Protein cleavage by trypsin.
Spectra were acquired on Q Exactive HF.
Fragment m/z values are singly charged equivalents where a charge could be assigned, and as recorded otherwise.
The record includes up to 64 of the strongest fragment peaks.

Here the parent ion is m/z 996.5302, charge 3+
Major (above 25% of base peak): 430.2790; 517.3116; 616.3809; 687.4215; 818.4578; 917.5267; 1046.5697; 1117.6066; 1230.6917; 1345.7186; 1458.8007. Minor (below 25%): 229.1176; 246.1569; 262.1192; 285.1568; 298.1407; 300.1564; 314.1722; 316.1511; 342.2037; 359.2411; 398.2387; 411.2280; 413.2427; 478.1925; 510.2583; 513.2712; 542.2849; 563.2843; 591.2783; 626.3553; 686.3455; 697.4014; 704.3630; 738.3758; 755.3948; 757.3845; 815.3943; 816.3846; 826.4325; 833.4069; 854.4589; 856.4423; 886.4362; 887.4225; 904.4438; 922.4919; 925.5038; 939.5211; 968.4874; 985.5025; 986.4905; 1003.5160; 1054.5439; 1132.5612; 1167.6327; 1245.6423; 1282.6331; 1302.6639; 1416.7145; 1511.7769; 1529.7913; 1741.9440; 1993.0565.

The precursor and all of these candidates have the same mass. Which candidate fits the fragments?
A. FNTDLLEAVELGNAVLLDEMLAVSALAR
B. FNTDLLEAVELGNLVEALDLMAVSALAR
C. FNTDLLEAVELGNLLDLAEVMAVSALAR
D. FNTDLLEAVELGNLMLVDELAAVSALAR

The answer is C. Matches (b and y ions) = 17 for A, 22 for B, 25 for C and 19 for D.

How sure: 99%
Annotated peaks: y8 818.4578, y10 1046.5697, y11 1117.6066, y7 687.4215, y9 917.5267, y13 1345.7186, y5 517.3116, y6 616.3809, y14 1458.8007, y4 430.2790, y12 1230.6917, b9 1003.5160, b10 1132.5612, b8 904.4438, b14 1529.7913, b9-NH3 986.4905, b7 833.4069, b6 704.3630, b8-NH3 887.4225, internal DLL 342.2037, internal EAV 300.1564, y2 246.1569, b5 591.2783, b7-NH3 816.3846, b2 262.1192, b4 478.1925, internal DL 229.1176, b14-H2O 1511.7769, y3 359.2411, internal LGN 285.1568, b13 1416.7145, b12 1302.6639, internal LEA 314.1722, internal LEAV 413.2427, b9-H2O 985.5025, b7-H2O 815.3943, internal LGNL 398.2387, b11 1245.6423, b8-H2O 886.4362, a5 563.2843